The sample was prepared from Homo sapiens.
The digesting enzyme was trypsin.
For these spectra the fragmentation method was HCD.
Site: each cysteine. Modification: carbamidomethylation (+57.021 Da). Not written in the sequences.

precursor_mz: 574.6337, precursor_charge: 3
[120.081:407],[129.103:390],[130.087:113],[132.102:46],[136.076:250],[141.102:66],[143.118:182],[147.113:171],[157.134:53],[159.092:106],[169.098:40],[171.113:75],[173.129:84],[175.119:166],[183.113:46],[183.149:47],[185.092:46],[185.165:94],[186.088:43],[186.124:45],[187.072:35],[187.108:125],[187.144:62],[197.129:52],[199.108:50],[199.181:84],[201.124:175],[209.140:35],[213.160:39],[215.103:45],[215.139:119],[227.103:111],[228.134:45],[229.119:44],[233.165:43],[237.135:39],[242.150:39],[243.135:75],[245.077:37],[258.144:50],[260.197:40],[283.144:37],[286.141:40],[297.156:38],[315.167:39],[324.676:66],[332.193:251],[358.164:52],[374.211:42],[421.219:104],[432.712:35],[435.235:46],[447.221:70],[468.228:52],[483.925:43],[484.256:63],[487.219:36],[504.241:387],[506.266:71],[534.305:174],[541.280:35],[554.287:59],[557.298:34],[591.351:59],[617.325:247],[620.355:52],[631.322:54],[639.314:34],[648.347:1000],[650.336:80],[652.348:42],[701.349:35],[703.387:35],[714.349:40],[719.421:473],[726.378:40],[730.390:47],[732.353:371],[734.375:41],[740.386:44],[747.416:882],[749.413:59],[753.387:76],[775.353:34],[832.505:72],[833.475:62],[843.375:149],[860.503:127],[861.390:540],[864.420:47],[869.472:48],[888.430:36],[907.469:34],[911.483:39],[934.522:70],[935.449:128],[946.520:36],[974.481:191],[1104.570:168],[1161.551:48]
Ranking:
- RYTLNVLEDLGDGQK with an M+1 precursor - 0.90
Mods: none
Formula: C74H121N21O26
Share of listed intensity explained: 68%
Source protein: Plastin-3 (PLS3, P13797)
Protein positions: 504-518
Taxon: Homo sapiens
Measured neutral mass: 1720.879 Da (M+1 peak)
Order not shown by the fragments: R1-T3, G13-Q14
Peaks accounted for: y1-H2O at 129.103 | y1-NH3 at 130.087 | imm Y at 136.076 | int LG-CO at 143.118 | y1 at 147.113 | int LG at 171.113 | int VL-CO at 185.165 | int GQ at 186.088 | int TL-CO at 187.144 | int TL-H2O at 197.129 | int DL-CO at 201.124 | int VL at 213.160 | int TL at 215.139 | int LN at 228.134 | int DL at 229.119 | int LE at 243.135 | int ED at 245.077 | y2-NH3 at 258.144 | int DLG at 286.141 | y3-NH3 at 315.167 | b5²⁺ at 324.676 | y3 at 332.193 | y7-NH3²⁺ at 358.164 | b6²⁺ at 374.211 | b3 at 421.219 | y4 at 447.221 | y5-NH3 at 487.219 | y5 at 504.241 | b4 at 534.305 | y6 at 617.325 | a5 at 620.355 | b5-NH3 at 631.322 | b5 at 648.347 | y7-H2O at 714.349 | a6 at 719.421 | b6-NH3 at 730.390 | y7 at 732.353 | b6 at 747.416 | a7 at 832.505 | b7 at 860.503 | y8 at 861.390 | y9 at 974.481 | b9 at 1104.570